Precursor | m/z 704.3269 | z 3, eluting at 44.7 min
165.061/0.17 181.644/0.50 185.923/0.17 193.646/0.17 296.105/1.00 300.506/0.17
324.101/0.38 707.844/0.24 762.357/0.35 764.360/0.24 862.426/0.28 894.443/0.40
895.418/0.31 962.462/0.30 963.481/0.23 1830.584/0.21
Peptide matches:
  C(+57.02)YLFIDEAHSIGAM(+15.99)GPTGR 0.60
Precursor neutral mass: 2109.959 Da
Fragment ions: a2 (296.105); b2 (324.101); y8 (762.357); y15++ (764.360); y17++ (894.443); y10 (962.462)

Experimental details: Species: Saccharomyces cerevisiae. Sample details: strain: BY4741; material: isolated vacuoles; genotype: vps35 deletion; time: stationary phase. The protease here was trypsin. Fragmentation was carried out by HCD, with Orbitrap Eclipse as the instrument.